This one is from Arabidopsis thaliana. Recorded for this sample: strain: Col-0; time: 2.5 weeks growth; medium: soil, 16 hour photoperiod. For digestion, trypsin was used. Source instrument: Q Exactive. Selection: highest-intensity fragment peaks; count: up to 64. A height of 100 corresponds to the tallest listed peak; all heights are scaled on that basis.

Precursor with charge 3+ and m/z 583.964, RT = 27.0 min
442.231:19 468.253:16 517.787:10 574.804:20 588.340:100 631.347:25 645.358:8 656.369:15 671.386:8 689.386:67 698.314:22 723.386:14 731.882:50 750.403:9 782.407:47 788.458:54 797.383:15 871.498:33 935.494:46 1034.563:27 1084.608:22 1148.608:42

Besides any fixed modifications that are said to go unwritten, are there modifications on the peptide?
Yes. To report: oxidation on M9.

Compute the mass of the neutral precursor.
1748.870 Da = 3 × (m/z − 1.00728).

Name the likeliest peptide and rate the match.
DATSNLNVM[+15.9949]VTPTDKK
Confidence: almost certain, 99%

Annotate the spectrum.
442.23 -> internal PTDK, 468.25 -> y8(2+), 517.79 -> y9(2+), 574.80 -> y10(2+), 588.34 -> y5, 631.35 -> y11(2+), 671.39 -> y6-H2O, 689.39 -> y6, 698.31 -> b7-H2O, 723.39 -> y13-NH3(2+), 731.88 -> y13(2+), 782.41 -> y14(2+), 788.46 -> y7, 797.38 -> b8-H2O, 871.50 -> y8-CH4SO, 935.49 -> y8, 1034.56 -> y9, 1084.61 -> y10-CH4SO, 1148.61 -> y10